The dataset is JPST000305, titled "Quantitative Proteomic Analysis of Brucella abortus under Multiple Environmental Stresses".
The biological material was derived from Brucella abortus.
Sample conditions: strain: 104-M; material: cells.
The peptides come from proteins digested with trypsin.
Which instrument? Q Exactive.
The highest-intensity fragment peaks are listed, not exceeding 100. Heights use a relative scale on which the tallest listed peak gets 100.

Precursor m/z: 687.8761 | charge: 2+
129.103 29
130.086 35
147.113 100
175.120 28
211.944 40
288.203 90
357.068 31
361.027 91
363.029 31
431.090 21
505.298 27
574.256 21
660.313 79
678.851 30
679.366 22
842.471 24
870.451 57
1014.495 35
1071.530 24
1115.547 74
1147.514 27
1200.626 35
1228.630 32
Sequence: RIETC(+57.02)PISGTIK
Confidence: 90%
Mods: carbamidomethylation on C5
Theoretical neutral mass: 1373.7337 Da
Matched intensity: 54%
Bond coverage: 5 of 11
Taxon: Brucella abortus
Neutral mass: 1373.738 Da
Stretches of unproven order: R1-C5, P6-I7, S8-G9
Matched peaks:
147.113  y1
505.298  y5
660.313  b5
870.451  b7
1014.495  b9
1115.547  b10
1228.630  b11
129.103  y1-H2O
130.086  y1-NH3
1200.626  y11-H2O
679.366  p-NH3^2